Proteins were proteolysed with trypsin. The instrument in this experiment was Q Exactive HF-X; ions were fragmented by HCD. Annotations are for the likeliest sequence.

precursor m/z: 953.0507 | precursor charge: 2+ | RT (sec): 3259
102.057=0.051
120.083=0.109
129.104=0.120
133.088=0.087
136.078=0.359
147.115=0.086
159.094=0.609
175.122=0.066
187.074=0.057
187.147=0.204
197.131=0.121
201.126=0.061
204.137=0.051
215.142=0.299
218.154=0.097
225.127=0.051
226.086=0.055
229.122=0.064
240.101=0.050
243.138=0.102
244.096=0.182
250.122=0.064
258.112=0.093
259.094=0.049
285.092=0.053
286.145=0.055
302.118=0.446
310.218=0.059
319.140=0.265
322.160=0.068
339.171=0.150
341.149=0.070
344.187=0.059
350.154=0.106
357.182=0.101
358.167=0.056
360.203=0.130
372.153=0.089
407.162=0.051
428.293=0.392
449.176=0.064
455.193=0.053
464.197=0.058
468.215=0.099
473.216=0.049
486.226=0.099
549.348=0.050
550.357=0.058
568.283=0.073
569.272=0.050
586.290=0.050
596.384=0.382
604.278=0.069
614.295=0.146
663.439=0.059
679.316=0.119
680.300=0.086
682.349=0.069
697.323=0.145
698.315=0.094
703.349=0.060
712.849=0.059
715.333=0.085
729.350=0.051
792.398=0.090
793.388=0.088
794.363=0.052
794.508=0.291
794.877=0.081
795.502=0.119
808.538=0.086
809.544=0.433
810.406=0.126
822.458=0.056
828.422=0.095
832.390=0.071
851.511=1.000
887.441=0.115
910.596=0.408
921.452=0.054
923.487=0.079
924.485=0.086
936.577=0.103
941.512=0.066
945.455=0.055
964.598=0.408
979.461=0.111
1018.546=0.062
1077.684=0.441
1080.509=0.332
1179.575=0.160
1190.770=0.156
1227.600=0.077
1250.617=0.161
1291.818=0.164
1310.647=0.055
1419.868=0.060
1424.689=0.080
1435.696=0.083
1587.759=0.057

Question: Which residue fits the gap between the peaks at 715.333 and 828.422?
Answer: Difference 113.089, in line with leucine or isoleucine (L/I) (residue mass 113.084).

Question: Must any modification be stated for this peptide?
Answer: Nope.

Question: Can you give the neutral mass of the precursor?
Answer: Computed: 1904.087 Da. Method: (m/z − 1.00728) × 2.

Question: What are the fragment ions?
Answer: 851.51 is y(9), 1077.68 is y(11), 964.60 is y(10), 428.29 is y(4), 596.38 is y(6), 215.14 is a(2), 1291.82 is y(13), 1190.77 is y(12), 339.17 is b(3)-H2O, 697.32 is b(6)-H2O, 810.41 is b(7)-H2O, 129.10 is y(1)-H2O, 243.14 is b(2), 357.18 is b(3), 486.23 is b(4), 468.22 is b(4)-H2O, 218.15 is y(2), 828.42 is b(7), 698.32 is b(6)-NH3, 147.12 is y(1), 924.49 is b(8)-NH3, 715.33 is b(6), 941.51 is b(8), 201.13 is y(2)-NH3, 1419.87 is y(14), 225.13 is b(2)-H2O, 102.06 is a(1)

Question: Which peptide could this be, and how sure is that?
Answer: ELNEQTILLGPTPAPIAK 99%